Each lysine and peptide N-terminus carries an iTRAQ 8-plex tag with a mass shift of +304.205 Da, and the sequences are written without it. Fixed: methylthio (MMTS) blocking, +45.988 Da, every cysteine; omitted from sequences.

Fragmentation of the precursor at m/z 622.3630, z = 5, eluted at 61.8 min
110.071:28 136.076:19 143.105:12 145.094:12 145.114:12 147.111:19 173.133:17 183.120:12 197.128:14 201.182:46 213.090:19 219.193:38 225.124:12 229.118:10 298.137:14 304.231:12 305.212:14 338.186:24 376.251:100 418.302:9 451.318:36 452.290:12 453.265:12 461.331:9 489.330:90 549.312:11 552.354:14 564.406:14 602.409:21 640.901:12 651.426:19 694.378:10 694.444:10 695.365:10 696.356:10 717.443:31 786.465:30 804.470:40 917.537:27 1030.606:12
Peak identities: 110.071 (immonium H); 229.118 (int(LD)); 305.212 (cleaved tag); 376.251 (b1); 451.318 (y1); 461.331 (a2); 489.330 (b2); 552.354 (y2); 602.409 (b3); 651.426 (y3); 717.443 (b4); 786.465 (b5-18); 804.470 (b5); 917.537 (y5); 1030.606 (y6)
Proposed sequence: ALLDSLQLGPDSLTVHLIHEVTK (0.90)
Chemical formula: C126[13C]14H235N35[15N]2O41
Mass error: -2.1 ppm
Explained intensity: 55%
Source protein: Neutral alpha-glucosidase AB (GANAB, Q14697)
Organism: Homo sapiens
Residues the ladder does not order: L6-L17, H19-E20

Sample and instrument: Organism(s): Homo sapiens. Recorded for this sample: strain: Calu-3; material: cells. Proteolysis: trypsin. The experiment used TripleTOF 5600 as its mass spectrometer.